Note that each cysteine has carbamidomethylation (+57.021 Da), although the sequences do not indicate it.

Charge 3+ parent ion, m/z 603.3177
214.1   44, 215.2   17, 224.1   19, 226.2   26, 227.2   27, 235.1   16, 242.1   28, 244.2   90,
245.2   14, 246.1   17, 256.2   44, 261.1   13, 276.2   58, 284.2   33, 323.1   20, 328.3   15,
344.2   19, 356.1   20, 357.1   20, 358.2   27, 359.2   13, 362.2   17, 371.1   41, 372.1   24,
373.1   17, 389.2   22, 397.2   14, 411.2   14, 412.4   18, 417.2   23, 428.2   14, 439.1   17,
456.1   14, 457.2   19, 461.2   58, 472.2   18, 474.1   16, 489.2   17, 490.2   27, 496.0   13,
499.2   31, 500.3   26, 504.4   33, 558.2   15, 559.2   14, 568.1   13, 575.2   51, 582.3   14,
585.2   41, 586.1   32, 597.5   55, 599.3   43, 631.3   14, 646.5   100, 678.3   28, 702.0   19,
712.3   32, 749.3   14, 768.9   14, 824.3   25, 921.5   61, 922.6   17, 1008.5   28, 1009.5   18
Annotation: 244.2 -> y2 +PK; 599.3 -> y5 +PEE; 824.3 -> y7 +PK; 921.5 -> y8 +P; 461.2 -> y8++; 1008.5 -> y9 +S; 646.5 -> y11++ +PW; 242.1 -> b2 +QL; 389.2 -> b3 +F; 226.2 -> y2-H2O; 582.3 -> y5-NH3; 224.1 -> b2-H2O; 499.2 -> b4-H2O; 214.1 -> a2; 597.5 -> parent-H2O+++; 922.6 -> y8 isotope; 1009.5 -> y9 isotope
Candidate: QLFQPWSPPKPEEPK
Reliability: 0.99
Calculated monoisotopic mass: 1806.9305 Da; Precursor mass error: +0.4 ppm; Bond coverage: 8 of 14; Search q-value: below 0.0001; From protein: SpoIVD-associated factor A (safA, O32062); Taxon: Bacillus subtilis; Neutral mass: 1806.931 Da; Order taken from the database: Q1-L2, P5-W6, P9-K10, P11-E13, P14-K15

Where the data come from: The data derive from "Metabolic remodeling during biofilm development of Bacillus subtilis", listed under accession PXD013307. Derived from Bacillus subtilis subsp. subtilis NCIB 3610 = ATCC 6051 = DSM 10. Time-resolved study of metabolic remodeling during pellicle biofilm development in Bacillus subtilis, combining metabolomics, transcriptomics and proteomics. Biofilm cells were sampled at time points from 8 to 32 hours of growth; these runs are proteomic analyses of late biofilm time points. Sample conditions: strain: NCIB 3610; material: pellicle biofilm cells; time: 32 h. Proteolysis was carried out with trypsin. Fragmentation was done with HCD. Expect fragment mass errors of up to 0.5 m/z.